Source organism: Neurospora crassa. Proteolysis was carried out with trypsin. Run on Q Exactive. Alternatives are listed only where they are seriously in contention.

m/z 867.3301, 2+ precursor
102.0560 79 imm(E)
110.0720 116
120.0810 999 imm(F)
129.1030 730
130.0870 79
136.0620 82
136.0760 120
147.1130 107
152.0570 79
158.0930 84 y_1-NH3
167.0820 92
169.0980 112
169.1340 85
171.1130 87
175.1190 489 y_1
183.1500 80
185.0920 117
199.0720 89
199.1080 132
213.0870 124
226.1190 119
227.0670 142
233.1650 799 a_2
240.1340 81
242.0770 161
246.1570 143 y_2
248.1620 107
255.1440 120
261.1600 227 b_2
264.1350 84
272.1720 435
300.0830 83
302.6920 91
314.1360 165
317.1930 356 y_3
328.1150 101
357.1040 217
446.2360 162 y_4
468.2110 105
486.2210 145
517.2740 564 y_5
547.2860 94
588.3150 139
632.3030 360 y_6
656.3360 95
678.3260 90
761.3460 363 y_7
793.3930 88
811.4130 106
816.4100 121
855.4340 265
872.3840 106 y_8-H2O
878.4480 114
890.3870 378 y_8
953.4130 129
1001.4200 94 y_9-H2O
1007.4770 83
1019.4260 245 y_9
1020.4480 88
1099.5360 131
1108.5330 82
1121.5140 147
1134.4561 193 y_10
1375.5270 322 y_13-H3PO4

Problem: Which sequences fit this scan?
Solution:
* LFGS(+79.97)DDEEEDAEAAR (confidence 99%)